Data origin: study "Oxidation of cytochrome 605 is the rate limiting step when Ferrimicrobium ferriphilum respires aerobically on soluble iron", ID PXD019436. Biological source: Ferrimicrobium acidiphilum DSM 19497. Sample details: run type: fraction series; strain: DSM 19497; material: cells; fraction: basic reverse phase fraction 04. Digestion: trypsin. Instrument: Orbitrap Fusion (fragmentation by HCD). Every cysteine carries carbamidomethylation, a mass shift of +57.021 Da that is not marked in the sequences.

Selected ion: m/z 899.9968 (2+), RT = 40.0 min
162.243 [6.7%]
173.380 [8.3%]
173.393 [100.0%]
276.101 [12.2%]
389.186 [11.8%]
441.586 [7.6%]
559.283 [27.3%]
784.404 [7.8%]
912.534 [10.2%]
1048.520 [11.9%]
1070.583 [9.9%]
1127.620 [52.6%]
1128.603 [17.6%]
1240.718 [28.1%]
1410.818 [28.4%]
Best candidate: M(+15.99)QIGILGGTGPLGSALAAR
ID confidence: 0.90
Modifications: oxidation on M1
Formula: C77H135N23O24S
Backbone bonds with an ion: 6 of 18
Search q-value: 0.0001
Protein match: NADP oxidoreductase coenzyme F420-dependent (FEAC_02600, A0A0D8FX97)
Protein positions: 1-19
Taxon: Ferrimicrobium acidiphilum
Measured neutral mass: 1797.979 Da
Identified fragments: 276.101 b2, 389.186 b3, 559.283 b5, 912.534 y10, 1070.583 y12, 1127.620 y13, 1240.718 y14, 1410.818 y16